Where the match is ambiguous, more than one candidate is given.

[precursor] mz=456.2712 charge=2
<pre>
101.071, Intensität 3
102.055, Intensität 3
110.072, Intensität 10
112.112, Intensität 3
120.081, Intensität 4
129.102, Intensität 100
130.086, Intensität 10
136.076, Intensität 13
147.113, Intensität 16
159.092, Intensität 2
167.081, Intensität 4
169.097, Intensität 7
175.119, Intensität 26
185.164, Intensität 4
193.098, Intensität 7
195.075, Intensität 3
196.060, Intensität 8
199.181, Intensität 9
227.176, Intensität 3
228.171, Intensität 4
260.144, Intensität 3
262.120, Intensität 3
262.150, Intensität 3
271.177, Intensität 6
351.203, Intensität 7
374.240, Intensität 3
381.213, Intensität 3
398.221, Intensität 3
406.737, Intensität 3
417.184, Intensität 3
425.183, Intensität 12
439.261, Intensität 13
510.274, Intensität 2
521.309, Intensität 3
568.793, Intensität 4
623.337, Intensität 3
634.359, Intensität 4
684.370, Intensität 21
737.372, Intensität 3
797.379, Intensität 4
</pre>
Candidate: VKYFNIK, 0.99
Molecular formula: C45H70N10O10
Calculated monoisotopic mass: 910.5276 Da
Protein: Thioredoxin reductase 2, mitochondrial (TXNRD2, Q9NNW7)
Residues: 152-158
Taxon: Homo sapiens
Peak annotations:
<pre>
101.071, Intensität 3 none
102.055, Intensität 3 none
110.072, Intensität 10 none
112.112, Intensität 3 none
120.081, Intensität 4 imm F
129.102, Intensität 100 y1-H2O
130.086, Intensität 10 y1-NH3
136.076, Intensität 13 imm Y
147.113, Intensität 16 y1
159.092, Intensität 2 none
167.081, Intensität 4 none
169.097, Intensität 7 none
175.119, Intensität 26 none
185.164, Intensität 4 none
193.098, Intensität 7 none
195.075, Intensität 3 none
196.060, Intensität 8 none
199.181, Intensität 9 none
227.176, Intensität 3 none
228.171, Intensität 4 b2
260.144, Intensität 3 none
262.120, Intensität 3 none
262.150, Intensität 3 none
271.177, Intensität 6 none
351.203, Intensität 7 none
374.240, Intensität 3 y3
381.213, Intensität 3 none
398.221, Intensität 3 y6-NH3++
406.737, Intensität 3 y6++
417.184, Intensität 3 none
425.183, Intensität 12 internal-YFN
439.261, Intensität 13 none
510.274, Intensität 2 none
521.309, Intensität 3 y4
568.793, Intensität 4 none
623.337, Intensität 3 none
634.359, Intensität 4 none
684.370, Intensität 21 y5
737.372, Intensität 3 none
797.379, Intensität 4 none
</pre>

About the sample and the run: Sample species: Homo sapiens. The sample: run type: fraction series; material: kidney cortex biopsy, pooled; fraction: gel slice 12. Protein cleavage by trypsin. MS/MS acquired on Q Exactive HF.